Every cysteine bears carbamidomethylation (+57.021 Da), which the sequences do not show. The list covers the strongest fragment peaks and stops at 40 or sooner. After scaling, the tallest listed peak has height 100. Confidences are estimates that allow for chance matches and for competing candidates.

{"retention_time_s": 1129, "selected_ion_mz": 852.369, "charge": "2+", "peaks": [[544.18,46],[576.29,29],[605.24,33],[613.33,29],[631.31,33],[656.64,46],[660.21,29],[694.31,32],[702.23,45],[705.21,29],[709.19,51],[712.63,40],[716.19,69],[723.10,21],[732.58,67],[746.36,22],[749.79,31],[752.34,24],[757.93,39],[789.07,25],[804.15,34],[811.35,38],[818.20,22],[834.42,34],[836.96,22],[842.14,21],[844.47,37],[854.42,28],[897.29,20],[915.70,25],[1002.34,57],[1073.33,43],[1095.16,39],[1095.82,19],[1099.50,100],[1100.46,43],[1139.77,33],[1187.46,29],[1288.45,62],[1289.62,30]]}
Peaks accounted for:
y6: 544.18
b5: 605.24
y7-H2O: 613.33
y7: 631.31
b6 or y8: 702.23
y16²⁺: 752.34
b8-H2O: 842.14
y10: 844.47
b10 or y12: 1002.34
b11: 1073.33
y13: 1099.50
y13 13C: 1100.46
b14: 1288.45
b14 13C: 1289.62
Rank 1: AEDECPSAAAASGAPGSR
Conf.: 0.99
Theoretical neutral mass: 1702.7217 Da | Share of listed intensity explained: 41% | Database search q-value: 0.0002 | Protein match: PRKC apoptosis WT1 regulator protein (Pawr, Q925B0) | Residues: 100-117 | Neutral mass: 1702.723 Da | Residues whose order the peaks leave open: A1-E2, D3-C5, P6-A8, G13-A14, P15-R18

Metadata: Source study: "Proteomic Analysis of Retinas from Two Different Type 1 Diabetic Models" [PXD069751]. The sample was obtained from Mus musculus. Recorded for this sample: material: retina. Proteolytic enzyme: trypsin. Tandem mass spectra were obtained on Orbitrap Eclipse by means of CID fragmentation. The fragment scans are low resolution (about ±0.5 m/z).